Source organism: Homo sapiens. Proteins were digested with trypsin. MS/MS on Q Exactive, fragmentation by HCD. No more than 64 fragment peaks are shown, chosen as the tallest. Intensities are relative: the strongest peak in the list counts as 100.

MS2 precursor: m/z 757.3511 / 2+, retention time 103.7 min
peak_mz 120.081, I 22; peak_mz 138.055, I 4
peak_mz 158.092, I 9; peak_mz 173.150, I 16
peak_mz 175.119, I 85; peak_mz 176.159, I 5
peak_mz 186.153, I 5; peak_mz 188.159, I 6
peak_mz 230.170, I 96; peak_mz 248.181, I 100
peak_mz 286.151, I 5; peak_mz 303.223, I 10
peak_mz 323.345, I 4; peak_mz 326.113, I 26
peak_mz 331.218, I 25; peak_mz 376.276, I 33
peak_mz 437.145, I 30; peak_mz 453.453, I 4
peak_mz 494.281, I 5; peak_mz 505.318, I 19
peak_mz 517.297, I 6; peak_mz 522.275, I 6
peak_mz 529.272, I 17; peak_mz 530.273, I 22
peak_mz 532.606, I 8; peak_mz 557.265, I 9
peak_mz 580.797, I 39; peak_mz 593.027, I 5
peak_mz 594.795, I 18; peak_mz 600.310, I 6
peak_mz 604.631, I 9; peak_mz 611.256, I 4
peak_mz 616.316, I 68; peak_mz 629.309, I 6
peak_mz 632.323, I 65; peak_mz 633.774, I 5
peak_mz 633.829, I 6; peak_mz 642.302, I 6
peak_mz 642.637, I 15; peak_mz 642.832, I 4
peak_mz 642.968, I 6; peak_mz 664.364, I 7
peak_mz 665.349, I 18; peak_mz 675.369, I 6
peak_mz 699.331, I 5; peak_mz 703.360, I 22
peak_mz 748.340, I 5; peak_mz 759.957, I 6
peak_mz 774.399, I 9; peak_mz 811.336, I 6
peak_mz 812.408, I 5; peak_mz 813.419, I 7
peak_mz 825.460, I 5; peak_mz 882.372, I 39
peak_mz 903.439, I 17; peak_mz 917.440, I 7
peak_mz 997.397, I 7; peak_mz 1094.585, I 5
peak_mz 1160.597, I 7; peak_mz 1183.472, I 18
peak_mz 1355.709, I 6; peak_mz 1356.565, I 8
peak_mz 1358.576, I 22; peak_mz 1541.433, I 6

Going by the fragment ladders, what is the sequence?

Neutral mass 1512.688 Da (precursor m/z 757.3511, 2+).

y series | from C-terminus | start H2O + H+ (19.018):
y1 175.119: +156.101 = R
y2 326.113: +150.994 = C(+47.98)
y4 611.256: +285.143 = a gap that could be E + R, or V + W
y6 811.336: +200.080 = a gap that could be A + E
y7 882.372: +71.036 = A
y8 997.397: +115.025 = D
y9 1183.472: +186.075 = W
From the last y ion to the intact peptide (MH+): 330.22 = T with the terminal +229.16

b ladder, read from the N-terminal end, beginning with a proton (1.007):
b1 331.218: +330.211 = T with the terminal +229.16
b2 517.297: +186.079 = W
b3 632.323: +115.026 = D
b4 703.360: +71.037 = A
b5 774.399: +71.039 = A
b6 903.439: +129.040 = E

Partial sequence: [+229.1629]-TWDAAE[gap 285.143]C[+47.9847]R.

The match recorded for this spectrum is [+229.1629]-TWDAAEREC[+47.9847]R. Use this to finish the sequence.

285.143: RE, 285.144 by calculation
The whole peptide comes to 1512.683 Da, against 1512.688 measured.

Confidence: fairly high
Assignments: 175.12 = y1 | 326.11 = y2 | 611.26 = y4 | 811.34 = y6 | 882.37 = y7 | 997.40 = y8 | 1183.47 = y9 | 331.22 = b1 | 517.30 = b2 | 632.32 = b3 | 703.36 = b4 | 774.40 = b5 | 903.44 = b6 | 530.27 = b7^2 | 594.80 = b8^2 | 158.09 = y1-17 | 437.15 = y3-18 | 303.22 = a1 | 675.37 = a4 | 748.34 = prec-18^2 | 230.17 = tag ion